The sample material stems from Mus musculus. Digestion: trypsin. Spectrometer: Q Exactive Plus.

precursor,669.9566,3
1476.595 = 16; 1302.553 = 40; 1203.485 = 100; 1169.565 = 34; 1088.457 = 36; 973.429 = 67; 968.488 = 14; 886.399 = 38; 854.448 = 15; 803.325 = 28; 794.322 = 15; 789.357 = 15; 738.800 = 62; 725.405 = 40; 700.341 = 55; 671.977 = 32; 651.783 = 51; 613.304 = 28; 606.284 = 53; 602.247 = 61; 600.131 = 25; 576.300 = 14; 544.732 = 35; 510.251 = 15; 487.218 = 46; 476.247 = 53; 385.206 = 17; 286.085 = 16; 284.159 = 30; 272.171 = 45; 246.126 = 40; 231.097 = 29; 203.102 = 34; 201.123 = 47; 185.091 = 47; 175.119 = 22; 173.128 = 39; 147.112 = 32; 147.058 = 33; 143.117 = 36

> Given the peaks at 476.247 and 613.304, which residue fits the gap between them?
The match is histidine (H): gap 137.057, residue mass 137.059.

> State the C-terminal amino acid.
K, that is, lysine.

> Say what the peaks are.
147.11 = y1 +K, 476.25 = y5, 613.30 = y6 +H, 700.34 = y7 +S, 886.40 = y9 +GE, 973.43 = y10 +S, 487.22 = y10++, 1088.46 = y11 +D, 544.73 = y11++, 1203.49 = y12 +D, 602.25 = y12++, 1302.55 = y13 +V, 651.78 = y13++, 1476.60 = y14 +C[Propionamide], 738.80 = y14++, 803.33 = y15++ +E, 201.12 = b2 +LS, 794.32 = y15-H2O++, 284.16 = b3-H2O, 385.21 = b4-H2O, 173.13 = a2, 185.09 = TT-H2O internal, 203.10 = TT internal, 231.10 = TE internal

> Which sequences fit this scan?
1. LSTTEC[Propionamide]VDDSGESHGGNTK	90%

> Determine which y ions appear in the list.
y1, y5, y6, y7, y9, y10, y11, y12, y13, y14 and y15.

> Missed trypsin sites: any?
No missed sites.

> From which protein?
Peroxidasin homolog (Pxdn, Q3UQ28), residues 1406 to 1424.

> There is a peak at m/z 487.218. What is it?
The ion y10++ gives the peak at m/z 487.218; it corresponds to the last 10 residues (SGESHGGNTK), charge 2+.